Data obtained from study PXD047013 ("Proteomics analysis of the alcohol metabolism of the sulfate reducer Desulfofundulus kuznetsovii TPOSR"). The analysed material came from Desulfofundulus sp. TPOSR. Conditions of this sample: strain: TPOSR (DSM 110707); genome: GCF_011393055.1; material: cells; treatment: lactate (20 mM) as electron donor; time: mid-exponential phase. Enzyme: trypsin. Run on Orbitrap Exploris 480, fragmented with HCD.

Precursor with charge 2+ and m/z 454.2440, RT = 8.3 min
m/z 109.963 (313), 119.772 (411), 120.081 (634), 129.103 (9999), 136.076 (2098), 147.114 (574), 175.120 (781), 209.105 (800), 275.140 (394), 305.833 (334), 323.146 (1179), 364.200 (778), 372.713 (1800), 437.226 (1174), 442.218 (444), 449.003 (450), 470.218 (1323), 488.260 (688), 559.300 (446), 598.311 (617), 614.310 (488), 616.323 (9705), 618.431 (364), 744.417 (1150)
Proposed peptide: YKGAGHFK (99%)
Molecular formula: C43H62N12O10; Stretches of unproven order: G5-H6
Peak assignments:
m/z 109.963 (313) "n/a", 119.772 (411) "n/a", 120.081 (634) "imm(F)", 129.103 (9999) "y1-H2O", 136.076 (2098) "imm(Y)", 147.114 (574) "y1", 175.120 (781) "n/a", 209.105 (800) "n/a", 275.140 (394) "b2-NH3", 305.833 (334) "n/a", 323.146 (1179) "int GAGH", 364.200 (778) "y7-NH3++", 372.713 (1800) "y7++", 437.226 (1174) "n/a", 442.218 (444) "n/a", 449.003 (450) "n/a", 470.218 (1323) "n/a", 488.260 (688) "y4", 559.300 (446) "y5", 598.311 (617) "n/a", 614.310 (488) "b6", 616.323 (9705) "y6", 618.431 (364) "n/a", 744.417 (1150) "y7"